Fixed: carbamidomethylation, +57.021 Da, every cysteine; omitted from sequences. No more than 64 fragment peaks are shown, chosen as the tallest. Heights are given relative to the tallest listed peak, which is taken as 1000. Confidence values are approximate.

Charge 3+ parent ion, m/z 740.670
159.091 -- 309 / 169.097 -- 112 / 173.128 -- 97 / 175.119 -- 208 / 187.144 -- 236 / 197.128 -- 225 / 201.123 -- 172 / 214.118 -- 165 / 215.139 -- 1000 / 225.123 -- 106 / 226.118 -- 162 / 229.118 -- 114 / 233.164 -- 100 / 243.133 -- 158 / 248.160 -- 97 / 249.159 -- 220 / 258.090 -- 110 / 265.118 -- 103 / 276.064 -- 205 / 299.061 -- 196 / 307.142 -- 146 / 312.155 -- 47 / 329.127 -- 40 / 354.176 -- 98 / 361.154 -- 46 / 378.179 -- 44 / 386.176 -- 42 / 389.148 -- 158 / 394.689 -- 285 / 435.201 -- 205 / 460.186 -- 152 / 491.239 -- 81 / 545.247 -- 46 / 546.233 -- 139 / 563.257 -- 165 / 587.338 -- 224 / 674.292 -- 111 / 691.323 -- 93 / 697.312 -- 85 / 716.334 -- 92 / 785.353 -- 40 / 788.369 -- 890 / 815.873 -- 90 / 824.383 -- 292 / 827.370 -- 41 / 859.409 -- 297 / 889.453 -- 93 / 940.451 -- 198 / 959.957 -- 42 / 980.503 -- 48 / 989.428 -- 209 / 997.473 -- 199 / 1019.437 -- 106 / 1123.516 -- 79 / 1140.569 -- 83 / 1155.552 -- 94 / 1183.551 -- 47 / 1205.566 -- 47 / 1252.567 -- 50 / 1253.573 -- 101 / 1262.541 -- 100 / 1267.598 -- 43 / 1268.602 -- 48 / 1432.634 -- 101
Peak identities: [(307.142, "y2 +CK"), (378.179, "y3 +A"), (435.201, "y4 +G"), (563.257, "y5 +Q"), (691.323, "y6 +Q"), (859.409, "y8 +AP"), (1019.437, "y9 +C"), (1262.541, "y11 +GW"), (785.353, "y14^2 +HGI"), (989.428, "y18^2"), (243.133, "b2 +EI"), (1432.634, "b13"), (361.154, "y3-NH3"), (546.233, "y5-NH3"), (674.292, "y6-NH3"), (386.176, "y7-NH3^2"), (225.123, "b2-H2O"), (312.155, "b3-H2O"), (827.370, "b8-H2O"), (940.451, "b9-H2O"), (997.473, "b10-H2O"), (1183.551, "b11-H2O"), (215.139, "a2"), (169.097, "int AP"), (173.128, "int IS-CO"), (201.123, "int IS"), (226.118, "int PQ"), (265.118, "int YT"), (329.127, "int CAP"), (354.176, "int PQQ"), (159.091, "W immonium")]
Best candidate: EISGYTHGIGWCAPQQGACK [confident]
Modifications: only the fixed ones
Formula: C95H142N28O30S2
Calculated mass: 2218.9888 Da
Bond coverage: 11 of 19
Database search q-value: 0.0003
Measured neutral mass: 2218.988 Da
Residues whose order the peaks leave open: E1-I2, S3-T6, H7-I9, G10-W11, C19-K20

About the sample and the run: Digestion enzyme: trypsin. Recorded on Q Exactive HF.